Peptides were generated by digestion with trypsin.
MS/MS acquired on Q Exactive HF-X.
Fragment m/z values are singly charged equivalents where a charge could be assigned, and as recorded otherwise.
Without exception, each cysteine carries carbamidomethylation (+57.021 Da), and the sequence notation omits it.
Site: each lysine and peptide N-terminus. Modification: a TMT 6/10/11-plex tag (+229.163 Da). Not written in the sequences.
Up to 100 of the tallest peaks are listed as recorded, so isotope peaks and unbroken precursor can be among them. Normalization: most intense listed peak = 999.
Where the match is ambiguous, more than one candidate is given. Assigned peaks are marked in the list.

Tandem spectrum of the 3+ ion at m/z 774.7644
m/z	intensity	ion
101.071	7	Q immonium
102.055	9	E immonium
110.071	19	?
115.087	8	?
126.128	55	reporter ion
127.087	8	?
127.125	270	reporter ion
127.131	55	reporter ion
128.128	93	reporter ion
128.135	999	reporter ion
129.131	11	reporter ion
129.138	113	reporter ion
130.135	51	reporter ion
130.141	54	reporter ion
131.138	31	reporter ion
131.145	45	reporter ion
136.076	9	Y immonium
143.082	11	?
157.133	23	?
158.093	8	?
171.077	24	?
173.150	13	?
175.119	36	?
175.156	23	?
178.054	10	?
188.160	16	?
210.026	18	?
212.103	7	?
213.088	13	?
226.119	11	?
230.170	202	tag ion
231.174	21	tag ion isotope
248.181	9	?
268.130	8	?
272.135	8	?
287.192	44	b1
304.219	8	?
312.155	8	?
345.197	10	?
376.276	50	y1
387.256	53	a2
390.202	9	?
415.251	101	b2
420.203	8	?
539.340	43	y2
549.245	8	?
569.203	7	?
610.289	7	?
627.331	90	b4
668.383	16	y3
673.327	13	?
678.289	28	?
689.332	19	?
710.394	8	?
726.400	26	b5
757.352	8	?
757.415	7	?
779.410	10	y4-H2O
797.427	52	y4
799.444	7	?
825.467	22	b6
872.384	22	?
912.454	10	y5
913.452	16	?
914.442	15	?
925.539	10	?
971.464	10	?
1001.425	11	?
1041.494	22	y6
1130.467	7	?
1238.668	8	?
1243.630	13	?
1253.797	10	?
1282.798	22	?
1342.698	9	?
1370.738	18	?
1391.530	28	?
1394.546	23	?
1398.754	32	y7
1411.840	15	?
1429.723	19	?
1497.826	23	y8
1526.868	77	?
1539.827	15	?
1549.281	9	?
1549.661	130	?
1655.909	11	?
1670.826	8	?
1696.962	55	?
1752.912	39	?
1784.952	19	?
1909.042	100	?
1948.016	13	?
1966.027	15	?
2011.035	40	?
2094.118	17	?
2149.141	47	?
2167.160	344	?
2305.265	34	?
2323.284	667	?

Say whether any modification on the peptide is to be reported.
No, none to report.

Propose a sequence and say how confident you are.
GQPDVVVKEDEEYK, probability 0.99

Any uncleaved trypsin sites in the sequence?
The sequence shows 1: after K8.

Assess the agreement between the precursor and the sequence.
theoretical_mz=774.7647; error=-0.4 ppm.

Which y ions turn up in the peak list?
y1, y2, y3, y4, y5, y6, y7 and y8.

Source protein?
Acetyl-CoA acetyltransferase, mitochondrial (ACAT1, P24752), residues 244 to 257.